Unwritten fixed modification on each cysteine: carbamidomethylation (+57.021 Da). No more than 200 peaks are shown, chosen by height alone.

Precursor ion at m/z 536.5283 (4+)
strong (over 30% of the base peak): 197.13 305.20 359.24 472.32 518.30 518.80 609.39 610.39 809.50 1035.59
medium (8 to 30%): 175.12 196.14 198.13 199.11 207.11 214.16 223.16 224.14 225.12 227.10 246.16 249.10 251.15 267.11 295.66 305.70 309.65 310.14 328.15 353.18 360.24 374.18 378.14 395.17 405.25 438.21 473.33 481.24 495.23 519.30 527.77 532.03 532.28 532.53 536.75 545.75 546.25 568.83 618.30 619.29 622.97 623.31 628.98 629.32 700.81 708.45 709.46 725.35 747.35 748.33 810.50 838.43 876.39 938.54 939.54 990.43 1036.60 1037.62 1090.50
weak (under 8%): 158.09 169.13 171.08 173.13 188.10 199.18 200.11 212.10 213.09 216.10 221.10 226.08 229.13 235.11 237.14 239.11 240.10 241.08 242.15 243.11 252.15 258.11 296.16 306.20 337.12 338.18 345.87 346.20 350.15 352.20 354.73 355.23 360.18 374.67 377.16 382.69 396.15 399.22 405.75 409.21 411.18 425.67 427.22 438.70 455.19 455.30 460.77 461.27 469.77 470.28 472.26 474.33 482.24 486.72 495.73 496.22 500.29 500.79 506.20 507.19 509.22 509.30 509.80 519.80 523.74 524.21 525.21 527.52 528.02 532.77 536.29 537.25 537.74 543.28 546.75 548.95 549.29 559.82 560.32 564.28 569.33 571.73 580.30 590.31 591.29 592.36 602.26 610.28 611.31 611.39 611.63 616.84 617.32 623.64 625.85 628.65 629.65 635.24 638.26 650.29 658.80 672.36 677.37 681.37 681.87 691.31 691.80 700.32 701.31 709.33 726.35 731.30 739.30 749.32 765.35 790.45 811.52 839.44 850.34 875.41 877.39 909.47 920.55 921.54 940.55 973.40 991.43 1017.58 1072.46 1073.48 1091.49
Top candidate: QIQEHEQNTPETVHLIAR [very high]
Modifications: none
Error: +1.1 ppm
Bond coverage: 14 of 17
Order taken from the database: Q1-I2, Q3-E4, H5-E6
Fragment annotation: 158.09 is y_1-NH3 | 175.12 is y_1 | 188.10 is internal NT-CO | 199.11 is internal TP | 200.11 is internal TP isotope | 214.16 is a_2 | 216.10 is internal NT | 223.16 is internal HL-CO | 224.14 is b_2-H2O | 225.12 is b_2-NH3 | 227.10 is internal PE | 229.13 is y_2-NH3 | 237.14 is internal VH | 239.11 is internal EH-CO | 240.10 is internal QE-H2O | 242.15 is b_2 | 243.11 is internal QN | 246.16 is y_2 | 249.10 is internal EH-H2O | 251.15 is internal HL | 252.15 is internal HL isotope | 258.11 is internal QE | 267.11 is internal EH | 305.20 is y_5++ | 305.70 is y_5++ isotope | 306.20 is y_5++ 2nd isotope | 309.65 is b_5-H2O++ | 310.14 is internal TPE-H2O | 328.15 is internal TPE | 338.18 is internal TVH | 345.87 is y_9+++ | 346.20 is y_9+++ isotope | 352.20 is b_3-H2O | 353.18 is b_3-NH3 | 354.73 is y_6++ | 355.23 is y_6++ isotope | 359.24 is y_3 | 360.24 is y_3 isotope | 374.18 is b_6-H2O++ | 374.67 is b_6-H2O++ isotope | 377.16 is internal QEH-H2O | 378.14 is internal EHE-H2O | 395.17 is internal QEH | 396.15 is internal EHE | 405.25 is y_7++ | 405.75 is y_7++ isotope | 427.22 is internal PETV | 438.21 is b_7-H2O++ | 438.70 is b_7-H2O++ isotope | 455.30 is y_4-NH3 | 460.77 is y_8-H2O++ | 461.27 is y_8-H2O++ isotope | 469.77 is y_8++ | 470.28 is y_8++ isotope | 472.32 is y_4 | 473.33 is y_4 isotope | 474.33 is y_4 2nd isotope | 481.24 is b_4-H2O | 495.23 is b_8-H2O++ | 495.73 is b_8-H2O++ isotope | 509.30 is y_9-H2O++ | 509.80 is y_9-H2O++ isotope | 518.30 is y_9++ | 518.80 is y_9++ isotope | 519.30 is y_9++ 2nd isotope | 519.80 is y_9++ 3rd isotope | 524.21 is internal QEHE | 532.03 is p-H2O++++ | 532.28 is p-NH3++++ | 532.53 is p-NH3++++ isotope | 545.75 is b_9-H2O++ | 546.25 is b_9-H2O++ isotope | 546.75 is b_9-H2O++ 2nd isotope | 548.95 is y_14+++ | 549.29 is y_14+++ isotope | 559.82 is y_10-H2O++ | 560.32 is y_10-H2O++ isotope | 564.28 is internal PETVH | 568.83 is y_10++ | 569.33 is y_10++ isotope | 592.36 is y_5-NH3 | 609.39 is y_5 | 610.39 is y_5 isotope | 611.39 is y_5 2nd isotope | 616.84 is y_11-H2O++ | 618.30 is b_5-H2O | 619.29 is b_5-NH3 | 625.85 is y_11++ | 658.80 is b_11-H2O++ | 681.37 is y_12-NH3++ | 681.87 is y_12-NH3++ isotope | 708.45 is y_6 | 709.46 is y_6 isotope | 747.35 is b_6-H2O | 748.33 is b_6-NH3 | 765.35 is b_6 | 809.50 is y_7 | 810.50 is y_7 isotope | 875.41 is b_7-H2O | 876.39 is b_7-NH3 | 877.39 is b_7-NH3 isotope | 938.54 is y_8 | 939.54 is y_8 isotope | 940.55 is y_8 2nd isotope | 990.43 is b_8-NH3 | 991.43 is b_8-NH3 isotope | 1035.59 is y_9 | 1036.60 is y_9 isotope | 1090.50 is b_9-H2O | 1091.49 is b_9-H2O isotope

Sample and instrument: The digesting enzyme was trypsin. The fragments were produced by HCD.